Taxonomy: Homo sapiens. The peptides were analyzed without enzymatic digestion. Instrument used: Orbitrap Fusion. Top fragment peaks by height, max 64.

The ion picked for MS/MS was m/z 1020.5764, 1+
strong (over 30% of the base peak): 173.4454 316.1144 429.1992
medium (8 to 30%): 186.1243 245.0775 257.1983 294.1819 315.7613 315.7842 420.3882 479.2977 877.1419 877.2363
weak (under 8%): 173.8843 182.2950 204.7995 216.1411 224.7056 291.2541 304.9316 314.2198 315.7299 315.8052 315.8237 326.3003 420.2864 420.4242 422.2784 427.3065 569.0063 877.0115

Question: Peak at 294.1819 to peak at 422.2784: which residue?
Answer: The residue mass of lysine (K) is 128.0950, which matches the gap of 128.0965.

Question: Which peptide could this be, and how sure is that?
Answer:
1. DEALIGKKF | 99%

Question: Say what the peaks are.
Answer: 294.1819: y2+, 422.2784: y3+, 479.2977: y4+, 245.0775: b2+, 316.1144: b3+, 429.1992: b4+, 186.1243: int(GK), 257.1983: int(KK), 314.2198: int(GKK), 427.3065: int(IGKK)

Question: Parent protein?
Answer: Chromodomain-helicase-DNA-binding protein 2 (CHD2, O14647), residues 429 to 437.

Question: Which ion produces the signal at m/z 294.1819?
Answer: The peak at m/z 294.1819 is y2+: the last 2 residues (KF), charge 1+.